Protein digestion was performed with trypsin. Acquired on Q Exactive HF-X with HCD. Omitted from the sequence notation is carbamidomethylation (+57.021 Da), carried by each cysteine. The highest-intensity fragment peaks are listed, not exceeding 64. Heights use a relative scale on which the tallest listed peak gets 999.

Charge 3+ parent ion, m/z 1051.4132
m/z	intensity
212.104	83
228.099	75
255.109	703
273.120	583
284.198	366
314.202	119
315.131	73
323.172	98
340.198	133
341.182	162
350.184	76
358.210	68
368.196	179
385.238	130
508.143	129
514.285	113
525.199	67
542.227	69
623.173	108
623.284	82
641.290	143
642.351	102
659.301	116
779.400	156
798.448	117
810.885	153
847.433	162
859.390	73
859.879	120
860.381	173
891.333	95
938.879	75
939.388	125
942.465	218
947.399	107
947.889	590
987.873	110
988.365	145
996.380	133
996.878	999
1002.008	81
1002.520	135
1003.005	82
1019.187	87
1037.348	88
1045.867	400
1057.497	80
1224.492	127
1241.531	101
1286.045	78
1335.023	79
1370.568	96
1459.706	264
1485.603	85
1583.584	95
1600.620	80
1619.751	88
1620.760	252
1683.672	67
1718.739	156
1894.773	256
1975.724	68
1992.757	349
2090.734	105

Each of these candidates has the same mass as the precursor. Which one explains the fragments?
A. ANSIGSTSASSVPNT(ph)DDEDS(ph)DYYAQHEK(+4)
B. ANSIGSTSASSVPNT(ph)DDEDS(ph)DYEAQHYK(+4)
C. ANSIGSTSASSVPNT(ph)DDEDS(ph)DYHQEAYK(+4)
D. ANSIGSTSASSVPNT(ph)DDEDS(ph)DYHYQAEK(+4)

ANSIGSTSASSVPNT(ph)DDEDS(ph)DYHQEAYK(+4), choice C. In terms of matched b and y ions, the counts are 8 for A, 9 for B, 12 for C and 9 for D.

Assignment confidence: 99%
Assignments: 314.202 y2 +YK(+4), 385.238 y3 +A, 514.285 y4 +E, 642.351 y5 +Q, 779.400 y6 +H, 942.465 y7 +Y, 1057.497 y8 +D, 1224.492 y9 +S(ph), 1583.584 y12 +DED, 2090.734 y16, 1045.867 y16(2+), 273.120 b3 +ANS, 1241.531 y10-H3PO4, 1370.568 y11-H3PO4, 1485.603 y12-H3PO4, 1600.620 y13-H3PO4, 891.333 y14-H3PO4(2+), 1992.757 y16-H3PO4, 996.878 y16-H3PO4(2+), 1037.348 y16-NH3(2+), 1335.023 y24-H3PO4(2+), 255.109 b3-H2O, 368.196 b4-H2O, 859.390 b10-NH3, 212.104 int. PN, 508.143 int. PNT(ph)D, 623.173 int. PNT(ph)DD